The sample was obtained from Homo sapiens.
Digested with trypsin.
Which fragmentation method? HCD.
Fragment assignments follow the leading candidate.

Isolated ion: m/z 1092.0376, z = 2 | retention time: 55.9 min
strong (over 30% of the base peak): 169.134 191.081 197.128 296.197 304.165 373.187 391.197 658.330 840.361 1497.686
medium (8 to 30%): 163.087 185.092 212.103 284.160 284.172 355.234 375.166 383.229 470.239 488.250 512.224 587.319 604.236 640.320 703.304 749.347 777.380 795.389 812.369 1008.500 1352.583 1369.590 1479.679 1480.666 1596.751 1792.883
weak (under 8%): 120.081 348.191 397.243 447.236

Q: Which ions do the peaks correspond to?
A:
| m/z | ion |
|---|---|
| 284.172 | y(2) +HK |
| 447.236 | y(3) +Y |
| 658.330 | y(5) +PN |
| 795.389 | y(6) +H |
| 1008.500 | y(8) +NV |
| 1497.686 | y(12) |
| 749.347 | y(12)(2+) |
| 1596.751 | y(13) +V |
| 1792.883 | y(15) +PV |
| 191.081 | b(1) +[+43.0058]-F |
| 304.165 | b(2) +L |
| 391.197 | b(3) +S |
| 488.250 | b(4) +P |
| 587.319 | b(5) +V |
| 1479.679 | y(12)-H2O |
| 1480.666 | y(12)-NH3 |
| 373.187 | b(3)-H2O |
| 470.239 | b(4)-H2O |
| 163.087 | a(1) |
| 169.134 | internal-PV-CO |
| 185.092 | internal-SP |
| 197.128 | internal-PV |
| 212.103 | internal-PN |
| 284.160 | internal-SPV |
| 296.197 | internal-PVV |
| 375.166 | internal-PNY |
| 383.229 | internal-SPVV |
| 397.243 | internal-LSPV |
| 512.224 | internal-HPNY |
| 604.236 | internal-PNYDN |
| 703.304 | internal-PNYDNV |
| 120.081 | imm. F |

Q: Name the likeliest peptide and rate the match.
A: [+43.0058]-FLSPVVPNYDNVHPNYHK
Conf.: 0.99

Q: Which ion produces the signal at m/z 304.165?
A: The peak at m/z 304.165 comes from b(2), that is, the first 2 residues (FL), charge 1+.

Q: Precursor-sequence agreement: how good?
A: Calculated m/z: 1092.0371; error: +0.5 ppm.